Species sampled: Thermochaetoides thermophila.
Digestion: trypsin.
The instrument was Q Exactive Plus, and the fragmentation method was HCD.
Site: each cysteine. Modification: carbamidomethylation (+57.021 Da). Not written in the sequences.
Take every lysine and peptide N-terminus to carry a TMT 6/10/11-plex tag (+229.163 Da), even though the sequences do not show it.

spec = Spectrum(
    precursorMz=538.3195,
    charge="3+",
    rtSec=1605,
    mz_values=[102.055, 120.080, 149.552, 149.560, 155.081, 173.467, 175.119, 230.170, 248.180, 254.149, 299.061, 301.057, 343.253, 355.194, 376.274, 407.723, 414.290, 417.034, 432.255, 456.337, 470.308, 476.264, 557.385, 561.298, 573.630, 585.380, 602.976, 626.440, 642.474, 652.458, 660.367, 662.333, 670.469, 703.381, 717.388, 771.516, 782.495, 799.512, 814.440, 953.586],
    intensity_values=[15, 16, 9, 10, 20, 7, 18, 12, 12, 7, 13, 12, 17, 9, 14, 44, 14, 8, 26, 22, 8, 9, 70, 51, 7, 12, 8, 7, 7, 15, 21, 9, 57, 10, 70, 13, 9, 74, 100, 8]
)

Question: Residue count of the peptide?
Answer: 13 residues in total.

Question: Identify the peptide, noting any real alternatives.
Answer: LITLEPGVESAVR - 0.99

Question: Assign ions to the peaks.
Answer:
102.055,imm E
155.081,internal PG
175.119,y1
230.170,tag ion
254.149,internal PGV
343.253,b1
407.723,y8(2+)
432.255,y4
456.337,b2
557.385,b3
561.298,y5
642.474,a4
652.458,b4-H2O
660.367,y6
670.469,b4
717.388,y7
771.516,a5
799.512,b5
814.440,y8
953.586,b7